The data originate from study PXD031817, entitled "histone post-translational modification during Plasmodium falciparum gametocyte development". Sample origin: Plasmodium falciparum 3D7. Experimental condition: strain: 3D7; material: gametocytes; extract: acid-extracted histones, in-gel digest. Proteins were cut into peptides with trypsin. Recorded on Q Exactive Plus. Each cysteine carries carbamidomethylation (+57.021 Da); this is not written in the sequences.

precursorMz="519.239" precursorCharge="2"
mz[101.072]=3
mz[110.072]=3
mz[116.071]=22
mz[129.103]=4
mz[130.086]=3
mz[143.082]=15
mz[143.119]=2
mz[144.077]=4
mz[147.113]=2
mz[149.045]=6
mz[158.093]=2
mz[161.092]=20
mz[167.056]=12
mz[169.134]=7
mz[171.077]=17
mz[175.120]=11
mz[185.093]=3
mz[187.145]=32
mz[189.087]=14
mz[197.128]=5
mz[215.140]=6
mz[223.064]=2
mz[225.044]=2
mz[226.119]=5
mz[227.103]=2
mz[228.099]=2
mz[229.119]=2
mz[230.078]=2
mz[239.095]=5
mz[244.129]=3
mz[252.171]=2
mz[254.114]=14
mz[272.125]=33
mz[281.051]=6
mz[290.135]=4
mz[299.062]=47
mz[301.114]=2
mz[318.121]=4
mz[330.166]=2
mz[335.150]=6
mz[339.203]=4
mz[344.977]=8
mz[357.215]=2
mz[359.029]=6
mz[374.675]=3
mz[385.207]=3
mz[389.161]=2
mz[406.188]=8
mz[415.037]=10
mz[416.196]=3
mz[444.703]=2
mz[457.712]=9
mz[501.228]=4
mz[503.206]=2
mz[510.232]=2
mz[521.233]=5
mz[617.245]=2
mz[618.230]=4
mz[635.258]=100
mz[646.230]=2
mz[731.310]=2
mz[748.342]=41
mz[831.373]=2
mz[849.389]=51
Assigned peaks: {"y(1) +R": 175.120, "y(2) +C": 335.150, "y(3) +A": 406.188, "y(5) +DN": 635.258, "y(6) +I": 748.342, "y(6)++": 374.675, "y(7) +T": 849.389, "b(2) +ST": 189.087, "b(3) +T": 290.135, "y(1)-NH3": 158.093, "y(2)-NH3": 318.121, "y(3)-NH3": 389.161, "y(4)-NH3": 503.206, "y(5)-H2O": 617.245, "y(5)-NH3": 618.230, "y(6)-NH3": 731.310, "y(7)-H2O": 831.373, "y(7)-H2O++": 416.196, "b(2)-H2O": 171.077, "b(3)-H2O": 272.125, "b(4)-H2O": 385.207, "a(2)": 161.092, "precursor-H2O++": 510.232, "internal-TI-CO": 187.145, "internal-TI-H2O": 197.128, "internal-TI": 215.140, "internal-ID": 229.119, "internal-DN": 230.078, "internal-DNA": 301.114, "internal-TID": 330.166}
Putative peptide: STTIDNACR (99%)
Formula: C39H68N14O17S; Backbone bonds with an ion: 6 of 8; Residues whose order the peaks leave open: S1-T2, D5-N6